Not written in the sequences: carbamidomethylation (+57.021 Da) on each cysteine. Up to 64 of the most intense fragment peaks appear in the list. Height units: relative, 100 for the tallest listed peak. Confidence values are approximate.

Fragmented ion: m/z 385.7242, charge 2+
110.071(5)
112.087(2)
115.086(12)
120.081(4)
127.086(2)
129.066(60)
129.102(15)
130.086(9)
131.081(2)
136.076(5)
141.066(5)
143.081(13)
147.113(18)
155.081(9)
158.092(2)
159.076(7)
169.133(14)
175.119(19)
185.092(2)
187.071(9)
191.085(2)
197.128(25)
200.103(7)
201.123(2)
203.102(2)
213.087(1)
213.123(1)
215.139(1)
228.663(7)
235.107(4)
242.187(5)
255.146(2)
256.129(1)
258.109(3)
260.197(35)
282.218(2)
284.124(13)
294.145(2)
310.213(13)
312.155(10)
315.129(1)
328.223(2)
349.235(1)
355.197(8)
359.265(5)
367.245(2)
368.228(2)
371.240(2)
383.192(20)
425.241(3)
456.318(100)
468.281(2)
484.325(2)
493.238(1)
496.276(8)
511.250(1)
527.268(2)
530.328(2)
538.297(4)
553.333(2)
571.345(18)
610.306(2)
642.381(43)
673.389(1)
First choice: GAADPVIK
Est. probability: 99%
Mods: none
Chemical formula: C34H59N9O11
Precursor mass error: +0.6 ppm
Intensity explained: 81%
Measured neutral mass: 769.434 Da
Peak annotations:
m/z 115.086: int. AA-CO
m/z 129.066: b_2+
m/z 129.102: y_1-H2O+
m/z 130.086: y_1-NH3+
m/z 143.081: int. AA
m/z 147.113: y_1+
m/z 159.076: int. AD-CO
m/z 169.133: int. PV-CO
m/z 185.092: int. DP-CO
m/z 187.071: int. AD
m/z 197.128: int. PV
m/z 200.103: b_3+
m/z 213.087: int. DP
m/z 228.663: y_4++
m/z 242.187: y_2-H2O+
m/z 258.109: int. AAD
m/z 260.197: y_2+
m/z 284.124: int. ADP
m/z 310.213: int. PVI
m/z 312.155: int. DPV
m/z 315.129: b_4+
m/z 359.265: y_3+
m/z 383.192: int. ADPV
m/z 425.241: int. DPVI
m/z 456.318: y_4+
m/z 493.238: b_6-H2O+
m/z 511.250: b_6+
m/z 553.333: y_5-H2O+
m/z 571.345: y_5+
m/z 642.381: y_6+

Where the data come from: Enzyme: trypsin. For these measurements the instrument was Orbitrap Exploris 480 and fragmentation was done by HCD.